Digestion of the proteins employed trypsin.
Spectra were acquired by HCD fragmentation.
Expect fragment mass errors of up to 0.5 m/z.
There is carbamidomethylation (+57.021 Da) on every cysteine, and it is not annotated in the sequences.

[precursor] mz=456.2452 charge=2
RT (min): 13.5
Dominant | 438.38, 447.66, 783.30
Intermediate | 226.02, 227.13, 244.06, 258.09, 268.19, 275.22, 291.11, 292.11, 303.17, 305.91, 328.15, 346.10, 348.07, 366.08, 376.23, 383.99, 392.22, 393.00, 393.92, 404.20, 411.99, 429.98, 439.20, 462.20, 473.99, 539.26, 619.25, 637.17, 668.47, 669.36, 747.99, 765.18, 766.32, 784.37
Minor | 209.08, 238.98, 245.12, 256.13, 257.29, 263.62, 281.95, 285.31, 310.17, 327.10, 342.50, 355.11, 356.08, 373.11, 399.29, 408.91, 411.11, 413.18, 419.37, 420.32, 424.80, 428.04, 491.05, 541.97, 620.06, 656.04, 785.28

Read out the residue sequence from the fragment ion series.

The neutral mass calculated from the precursor m/z 456.2452 and charge 2+ is 910.476 Da.

In the y series, reading runs from the C-terminus and begins at water plus a proton (19.018):
y2 275.22: +256.20 = possibly K/Q + K/Q
y3 438.38: +163.16 = Y
y4 539.26: +100.88 = T
y5 668.47: +129.21 = E
y6 783.30: +114.83 = D
Gap from the last y ion to MH+: 128.18 = K/Q

b-ion series, N-terminus onward, starting at 1.007 (a proton):
b2 244.06: +243.05 = a gap, perhaps D + K/Q, or E + N, or G + W, or R + S
b3 373.11: +129.05 = E
b5 637.17: +264.06 = a gap, perhaps T + Y
b6 765.18: +128.01 = K/Q
From the final b ion to the full peptide (MH+, water subtracted): 128.29 = K/Q

Peptide: KDETYKK | calculated mass: 910.476 Da. Telling K from Q takes more than these masses.

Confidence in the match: high
Peak labels:
ion	m/z
parent-H2O(2+)	447.66
y6	783.30
y3	438.38
b6	765.18
y3 13C	439.20
y5	668.47
y6 13C	784.37
y2	275.22
b2-NH3	227.13
b6 13C	766.32
b5	637.17
b2-H2O	226.02
y4	539.26
y6(2+)	392.22
b2	244.06
b5-H2O	619.25
y2-NH3	258.09
y5 13C	669.36
b3-H2O	355.11
b3	373.11